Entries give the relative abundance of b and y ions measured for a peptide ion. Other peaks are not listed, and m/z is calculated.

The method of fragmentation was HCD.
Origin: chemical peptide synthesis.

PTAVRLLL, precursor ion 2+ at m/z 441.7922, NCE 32
132.10 30 y1
199.11 90 b2
245.19 20 y2
263.16 40 b5²⁺
270.14 20 b3
319.70 50 b6²⁺
376.24 30 b7²⁺
514.37 40 y4
525.31 30 b5
613.44 120 y5
638.40 40 b6
684.48 619 y6
751.48 40 b7
785.52 999 y7

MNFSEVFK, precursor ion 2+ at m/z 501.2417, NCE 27
147.11 160 y1
246.09 450 b2
294.18 210 y2
378.70 40 y6²⁺
393.16 50 b3
393.25 110 y3
435.72 30 y7²⁺
522.29 120 y4
609.32 420 y5
756.39 999 y6
870.44 839 y7

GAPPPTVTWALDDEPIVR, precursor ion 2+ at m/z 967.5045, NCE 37
129.07 40 b2
175.12 440 y1
226.12 170 b3
274.19 40 y2
323.17 60 b4
484.32 779 y4
613.37 999 y5
728.39 470 y6
806.42 40 y14²⁺
843.42 240 y7
854.95 819 y15²⁺
903.48 140 y16²⁺
956.50 330 y8
1027.54 659 y9
1213.62 500 y10
1314.67 639 y11
1413.74 200 y12
1514.78 130 y13
1611.84 519 y14
1708.89 180 y15

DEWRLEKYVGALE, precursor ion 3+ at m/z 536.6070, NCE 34
148.06 999 y1
245.08 110 b2
261.14 190 y2
479.24 20 b7²⁺
560.77 70 b8²⁺
587.26 90 b4
610.31 20 b9²⁺
638.82 30 b10²⁺
651.33 30 y6
674.34 70 b11²⁺
682.37 80 y11²⁺
700.34 70 b5
730.88 20 b12²⁺
829.38 340 b6
957.48 80 b7
1120.54 30 b8

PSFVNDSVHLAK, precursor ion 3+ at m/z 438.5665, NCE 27
147.11 250 y1
185.09 400 b2
218.15 250 y2
234.65 240 y4²⁺
284.18 90 y5²⁺
327.70 250 y6²⁺
331.23 300 y3
332.16 220 b3
385.21 110 y7²⁺
431.23 210 b4
442.24 240 y8²⁺
468.29 679 y4
491.77 410 y9²⁺
492.23 240 b9²⁺
545.27 110 b5
548.77 150 b10²⁺
565.30 340 y10²⁺
567.36 260 y5
584.29 60 b11²⁺
608.82 460 y11²⁺
654.39 370 y6
660.30 220 b6
747.33 90 b7
769.42 350 y7
846.40 30 b8
883.46 999 y8
982.53 410 y9

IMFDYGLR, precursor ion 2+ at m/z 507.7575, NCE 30
175.12 40 y1
245.13 160 b2
288.20 40 y2
345.22 40 y3
385.70 10 y6²⁺
508.29 400 y4
623.31 200 y5
770.38 999 y6
901.42 330 y7

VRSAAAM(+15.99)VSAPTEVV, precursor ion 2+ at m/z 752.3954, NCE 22
118.09 10 y1
217.15 130 y2
256.18 20 b2
346.20 30 y3
414.25 20 b4
480.75 20 b10²⁺
485.28 30 b5
529.28 20 b11²⁺
544.30 539 y5
556.32 40 b6
579.80 40 b12²⁺
615.33 120 y6
644.32 849 b13²⁺
693.86 999 b14²⁺
702.37 70 y7
703.36 90 b7
801.44 30 y8
802.42 170 b8
889.46 120 b9
948.47 10 y9
960.49 699 b10
1158.59 60 b12
1287.64 140 b13

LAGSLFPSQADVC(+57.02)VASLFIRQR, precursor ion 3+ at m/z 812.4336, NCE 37
175.12 170 y1
185.13 170 b2
242.15 60 b3
303.18 30 y2
329.18 80 b4
459.28 20 y3
545.33 20 y9²⁺
572.36 20 y4
625.35 30 y10²⁺
674.88 460 y11²⁺
719.43 30 y5
732.39 50 y12²⁺
767.91 80 y13²⁺
831.94 50 y14²⁺
875.46 180 y15²⁺
919.55 20 y7
923.98 999 y16²⁺
990.58 40 y8
997.52 250 y17²⁺
1054.06 90 y18²⁺
1089.65 30 y9
1126.09 90 y20²⁺
1161.60 40 y21²⁺
1249.68 30 y10
1348.75 20 y11

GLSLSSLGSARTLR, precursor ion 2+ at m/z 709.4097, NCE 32
171.11 387 b2
175.12 999 y1
258.14 822 b3
288.20 113 y2
371.23 81 b4
380.72 64 y7²⁺
389.25 177 y3
437.27 113 y8²⁺
458.26 113 b5
480.78 145 y9²⁺
524.30 161 y10²⁺
545.29 48 b6
580.84 274 y11²⁺
622.35 48 b13²⁺
624.36 532 y12²⁺
658.38 32 b7
680.90 64 y13²⁺
703.42 48 y6
760.44 322 y7
873.53 145 y8
960.56 177 y9
1029.57 161 b11
1047.59 322 y10
1130.62 81 b12
1160.67 48 y11
1243.70 500 b13
1247.71 64 y12

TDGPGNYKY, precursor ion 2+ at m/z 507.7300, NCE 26
182.08 240 y1
217.08 549 b2
274.10 160 b3
310.18 120 y2
371.18 190 y6²⁺
399.69 370 y7²⁺
417.19 20 b8²⁺
457.21 30 y8²⁺
473.24 90 y3
542.22 30 b6
587.28 40 y4
644.30 130 y5
705.28 70 b7
741.36 280 y6
798.38 999 y7
833.38 60 b8
913.41 210 y8

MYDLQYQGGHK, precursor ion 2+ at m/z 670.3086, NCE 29
147.11 100 y1
284.17 90 y2
295.11 320 b2
341.19 40 y3
398.21 300 y4
409.20 50 y7²⁺
410.14 999 b3
465.74 110 y8²⁺
523.26 140 y9²⁺
526.27 170 y5
604.79 190 y10²⁺
651.28 50 b5
689.34 789 y6
814.34 40 b6
817.40 480 y7
930.48 390 y8
1045.51 989 y9
1193.50 20 b10
1208.57 210 y10

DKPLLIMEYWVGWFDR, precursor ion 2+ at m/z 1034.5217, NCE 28
175.12 410 y1
244.13 160 b2
290.15 80 y2
341.18 40 b3
437.21 190 y3
454.27 100 b4
567.35 310 b5
623.29 160 y4
680.32 619 y5
680.43 280 b6
779.38 350 y6
811.47 100 b7
912.96 270 y14²⁺
940.52 110 b8
965.46 460 y7
977.01 110 y15²⁺
1103.58 80 b9
1128.53 500 y8
1257.57 450 y9
1388.61 999 y10
1501.69 539 y11
1614.78 230 y12
1824.91 110 y14

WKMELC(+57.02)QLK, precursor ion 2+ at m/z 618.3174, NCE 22
315.18 333 b2
525.28 166 y8²⁺
790.41 166 y6
921.45 999 y7